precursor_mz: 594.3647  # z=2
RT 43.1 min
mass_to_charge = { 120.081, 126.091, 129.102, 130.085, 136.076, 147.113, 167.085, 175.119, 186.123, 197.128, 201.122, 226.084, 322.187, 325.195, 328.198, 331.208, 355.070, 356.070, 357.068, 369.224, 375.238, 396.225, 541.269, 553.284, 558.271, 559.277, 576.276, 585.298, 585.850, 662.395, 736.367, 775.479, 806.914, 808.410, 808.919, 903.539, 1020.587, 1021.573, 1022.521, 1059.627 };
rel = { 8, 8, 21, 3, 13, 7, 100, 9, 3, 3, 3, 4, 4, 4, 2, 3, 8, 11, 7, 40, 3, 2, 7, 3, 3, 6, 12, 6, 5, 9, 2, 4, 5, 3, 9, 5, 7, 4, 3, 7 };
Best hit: KGVQLGLVAFR (almost certain, 99%)
Mass error: -3.2 ppm; Share of listed intensity explained: 16%; Cleavages seen: 7 of 10; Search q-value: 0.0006; Protein match: Mitochondrial chaperone BCS1 (BCS1L, Q9Y276); Position in protein: 34-44
Assignments: 175.119 = y1, 322.187 = y2, 662.395 = y6, 775.479 = y7, 903.539 = y8, 1059.627 = y10, 186.123 = b2, 396.225 = b4-NH3, 585.850 = precursor-NH3^2, 120.081 = imm F

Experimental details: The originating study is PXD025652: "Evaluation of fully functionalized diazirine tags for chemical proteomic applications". Biological source: Homo sapiens. Cleavage enzyme: trypsin. Fragment spectra were generated by HCD and measured on Orbitrap Fusion Lumos.